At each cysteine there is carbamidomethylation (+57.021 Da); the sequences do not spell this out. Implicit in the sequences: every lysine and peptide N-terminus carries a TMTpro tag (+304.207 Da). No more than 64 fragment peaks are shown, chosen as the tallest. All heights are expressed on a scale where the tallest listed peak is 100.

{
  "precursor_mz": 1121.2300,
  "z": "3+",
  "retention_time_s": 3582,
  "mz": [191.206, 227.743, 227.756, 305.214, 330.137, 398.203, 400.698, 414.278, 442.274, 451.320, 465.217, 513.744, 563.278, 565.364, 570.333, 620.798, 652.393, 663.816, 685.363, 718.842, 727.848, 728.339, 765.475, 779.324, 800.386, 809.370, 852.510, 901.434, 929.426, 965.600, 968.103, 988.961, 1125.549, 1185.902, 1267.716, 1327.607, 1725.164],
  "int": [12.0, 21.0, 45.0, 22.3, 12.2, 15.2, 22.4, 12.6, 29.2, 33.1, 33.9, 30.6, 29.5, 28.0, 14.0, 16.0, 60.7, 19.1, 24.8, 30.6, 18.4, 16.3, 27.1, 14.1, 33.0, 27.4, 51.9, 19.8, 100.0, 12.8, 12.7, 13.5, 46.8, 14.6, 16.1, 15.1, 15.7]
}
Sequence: HQDDEPVNSQYFQTTSTNLSLSNK (99%)
PTMs: only the fixed ones
Chemical formula: C132[13C]14H227N35[15N]4O51
Explained intensity: 80%
Backbone bonds with an ion: 17 of 23
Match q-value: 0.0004
Source protein: RPA-related protein RADX (RADX, Q6NSI4)
Taxon: Homo sapiens
Assigned peaks: 929.43 (b(5)), 652.39 (y(3)), 852.51 (y(5)), 1125.55 (b(7)), 465.22 (b(5)^2+), 451.32 (y(1)), 800.39 (b(4)), 718.84 (b(10)-H2O^2+), 513.74 (b(6)^2+), 563.28 (b(7)^2+), 442.27 (b(1)), 565.36 (y(2)), 809.37 (b(11)^2+), 765.48 (y(4)), 685.36 (b(3)), 400.70 (b(4)^2+), 305.21 (tag ion), 901.43 (a(5)), 663.82 (b(9)^2+), 727.85 (b(10)^2+), 1267.72 (y(9)), 398.20 (int. PVNS), 570.33 (b(2)), 988.96 (b(14)-NH3^2+), 965.60 (y(6)), 414.28 (a(1))

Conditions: The sample originates from Homo sapiens. Experimental condition: material: cells. Proteolysis was carried out with trypsin. Fragmentation: HCD.